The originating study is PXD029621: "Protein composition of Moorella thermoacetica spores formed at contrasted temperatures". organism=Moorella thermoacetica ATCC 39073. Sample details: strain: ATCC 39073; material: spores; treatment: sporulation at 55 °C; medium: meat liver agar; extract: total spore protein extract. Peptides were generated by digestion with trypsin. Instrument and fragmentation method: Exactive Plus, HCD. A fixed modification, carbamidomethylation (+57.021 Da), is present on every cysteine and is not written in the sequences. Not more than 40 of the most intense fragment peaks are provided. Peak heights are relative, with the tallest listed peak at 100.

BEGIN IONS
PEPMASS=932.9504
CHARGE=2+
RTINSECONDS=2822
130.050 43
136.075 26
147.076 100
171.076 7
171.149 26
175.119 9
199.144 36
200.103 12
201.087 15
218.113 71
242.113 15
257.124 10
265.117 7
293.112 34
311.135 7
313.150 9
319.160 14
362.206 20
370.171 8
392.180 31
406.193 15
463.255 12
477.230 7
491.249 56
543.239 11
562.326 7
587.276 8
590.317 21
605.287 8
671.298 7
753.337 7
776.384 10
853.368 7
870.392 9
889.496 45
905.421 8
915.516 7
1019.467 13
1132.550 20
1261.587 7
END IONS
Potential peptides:
1) VVYEVGEENLQQASTAQ	confident
Modifications: none
Molecular formula: C79H125N21O31
Mass error: +0.6 ppm
Bond coverage: 14 of 16
Neutral mass: 1863.886 Da
Order taken from the database: G6-E7
Marked peaks:
y1 147.076
y2 218.113
y3 319.160
y4 406.193
y5 477.230
y6 605.287
b2 199.144
b3 362.206
b4 491.249
b5 590.317
b7 776.384
b8 905.421
b9 1019.467
b10 1132.550
y1-NH3 130.050
y2-H2O 200.103
y2-NH3 201.087
y6-H2O 587.276
a2 171.149
a4 463.255
a5 562.326
internal QQ 257.124
internal YE-CO 265.117
internal YE 293.112
internal VYE 392.180
immonium Y 136.075